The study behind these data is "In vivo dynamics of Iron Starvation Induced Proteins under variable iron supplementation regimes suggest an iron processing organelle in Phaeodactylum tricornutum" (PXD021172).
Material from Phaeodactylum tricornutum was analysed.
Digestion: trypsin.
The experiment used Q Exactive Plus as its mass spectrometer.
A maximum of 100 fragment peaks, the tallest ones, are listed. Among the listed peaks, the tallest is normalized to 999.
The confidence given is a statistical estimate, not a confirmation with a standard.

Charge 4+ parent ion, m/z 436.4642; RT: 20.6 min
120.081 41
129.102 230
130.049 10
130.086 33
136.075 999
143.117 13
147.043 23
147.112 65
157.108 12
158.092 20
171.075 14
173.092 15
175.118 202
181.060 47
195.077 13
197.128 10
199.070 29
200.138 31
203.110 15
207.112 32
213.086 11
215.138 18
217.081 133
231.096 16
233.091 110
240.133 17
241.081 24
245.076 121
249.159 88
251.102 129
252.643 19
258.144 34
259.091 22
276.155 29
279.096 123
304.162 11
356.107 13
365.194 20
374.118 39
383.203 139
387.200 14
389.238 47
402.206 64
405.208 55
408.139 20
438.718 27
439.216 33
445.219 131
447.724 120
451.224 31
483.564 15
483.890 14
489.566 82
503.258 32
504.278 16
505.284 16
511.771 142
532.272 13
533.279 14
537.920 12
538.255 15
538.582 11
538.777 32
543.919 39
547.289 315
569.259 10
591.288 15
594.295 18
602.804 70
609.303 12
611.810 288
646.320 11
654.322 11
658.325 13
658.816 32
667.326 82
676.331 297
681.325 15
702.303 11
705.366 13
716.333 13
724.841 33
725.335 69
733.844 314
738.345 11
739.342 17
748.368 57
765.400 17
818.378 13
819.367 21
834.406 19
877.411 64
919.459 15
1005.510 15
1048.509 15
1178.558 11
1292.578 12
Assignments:
* 136.075 = Imm-Y
* 547.289 = y9++
* 733.844 = y12++
* 676.331 = y11++
* 611.810 = y10++
* 175.118 = y1
* 511.771 = y8++
* 383.203 = y6++
* 217.081 = int. DE-CO
* 251.102 = int. YD-CO
* 279.096 = int. YD
* 245.076 = int. DE
* 447.724 = y7++
* 249.159 = a2
* 667.326 = y11-H2O++
* 489.566 = y12+++
* 602.804 = y10-H2O++
* 725.335 = y12-NH3++
* 877.411 = y7-NH3
* 748.368 = y6-NH3
* 405.208 = y3
* 120.081 = Imm-F
* 543.919 = y13+++
* 374.118 = int. DEE
* 258.144 = int. KE
* 724.841 = y12-H2O++
* 503.258 = y8-NH3++
* 538.777 = y9-NH3++
* 451.224 = y11+++
* 200.138 = int. AK
* 438.718 = y7-H2O++
* 241.081 = int. EE-H2O
* 259.091 = int. EE
* 158.092 = y1-NH3
* 365.194 = y9+++
* 408.139 = int. YDE
* 765.400 = y6
* 240.133 = int. KE-H2O
* 231.096 = int. TE
* 1005.510 = y8-NH3
* 203.110 = y3++
* 387.200 = y3-H2O
* 356.107 = int. DEE-H2O
* 157.108 = y1-H2O
* 213.086 = int. TE-H2O
* 304.162 = y2
Proposed sequence: IYDEEAKEGFRTER
ID confidence: confident
PTMs: none
Elemental formula: C75H115N21O27
Calculated mass: 1741.8271 Da
Matched intensity: 76%
Backbone bonds with an ion: 11 of 13
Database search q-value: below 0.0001
Source protein: Rubredoxin-like domain-containing protein (PHATRDRAFT_50464, B7GE71)
Location: 382-395